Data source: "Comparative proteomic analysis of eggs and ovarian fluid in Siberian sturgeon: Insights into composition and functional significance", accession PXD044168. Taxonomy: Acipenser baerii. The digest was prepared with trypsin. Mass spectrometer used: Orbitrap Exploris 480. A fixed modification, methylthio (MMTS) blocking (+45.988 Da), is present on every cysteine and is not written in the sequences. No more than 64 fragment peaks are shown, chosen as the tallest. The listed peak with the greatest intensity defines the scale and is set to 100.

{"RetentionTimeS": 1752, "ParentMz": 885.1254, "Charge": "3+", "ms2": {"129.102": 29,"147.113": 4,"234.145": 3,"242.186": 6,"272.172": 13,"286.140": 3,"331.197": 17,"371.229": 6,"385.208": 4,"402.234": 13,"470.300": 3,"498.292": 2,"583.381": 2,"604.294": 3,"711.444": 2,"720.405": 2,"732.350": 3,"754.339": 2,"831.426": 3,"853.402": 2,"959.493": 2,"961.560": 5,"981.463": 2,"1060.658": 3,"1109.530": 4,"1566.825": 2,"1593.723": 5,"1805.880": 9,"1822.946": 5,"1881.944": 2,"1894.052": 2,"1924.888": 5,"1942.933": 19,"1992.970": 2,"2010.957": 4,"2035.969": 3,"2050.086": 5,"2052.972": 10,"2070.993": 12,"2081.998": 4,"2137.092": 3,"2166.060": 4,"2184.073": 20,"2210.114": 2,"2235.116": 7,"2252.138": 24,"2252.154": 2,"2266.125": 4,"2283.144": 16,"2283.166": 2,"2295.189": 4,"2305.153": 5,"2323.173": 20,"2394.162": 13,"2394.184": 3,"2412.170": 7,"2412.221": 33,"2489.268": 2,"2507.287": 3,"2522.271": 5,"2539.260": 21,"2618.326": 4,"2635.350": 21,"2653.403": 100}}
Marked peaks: no assignments
Best match: not identified
Neutral mass: 2652.354 Da